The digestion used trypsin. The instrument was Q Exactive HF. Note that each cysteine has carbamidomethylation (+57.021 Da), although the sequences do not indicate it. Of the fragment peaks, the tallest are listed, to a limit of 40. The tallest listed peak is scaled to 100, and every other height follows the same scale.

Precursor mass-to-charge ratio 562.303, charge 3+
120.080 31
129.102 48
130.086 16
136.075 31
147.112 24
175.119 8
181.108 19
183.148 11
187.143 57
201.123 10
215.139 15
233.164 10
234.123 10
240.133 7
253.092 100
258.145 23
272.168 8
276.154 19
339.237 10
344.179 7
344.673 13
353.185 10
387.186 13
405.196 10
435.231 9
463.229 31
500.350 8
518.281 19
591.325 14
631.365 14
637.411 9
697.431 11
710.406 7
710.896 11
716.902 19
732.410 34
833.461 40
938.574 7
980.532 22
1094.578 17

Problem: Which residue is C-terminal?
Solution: Lysine, i.e. K.

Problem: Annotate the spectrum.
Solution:
147.11 → y1+ +K
276.15 → y2+ +E
405.20 → y3+ +E
518.28 → y4+ +L
631.37 → y5+ +L
732.41 → y6+ +T
833.46 → y7+ +T
980.53 → y8+ +F
1094.58 → y9+ +N
716.90 → y12++ +PIK
253.09 → b2+ +HD
463.23 → b4+ +PI
591.33 → b5+ +K
353.19 → b6++ +N
129.10 → y1-H2O+
130.09 → y1-NH3+
258.15 → y2-H2O+
387.19 → y3-H2O+
344.18 → b6-H2O++
344.67 → b6-NH3++
435.23 → a4+
187.14 → int. TL-CO
215.14 → int. TL
339.24 → int. PIK
120.08 → F immonium

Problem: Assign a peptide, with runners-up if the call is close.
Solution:
1. HDPIKNFTTLLEEK - 99%

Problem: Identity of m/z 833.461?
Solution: The ion y7+ gives the peak at m/z 833.461; it corresponds to the last 7 residues (TTLLEEK), charge 1+.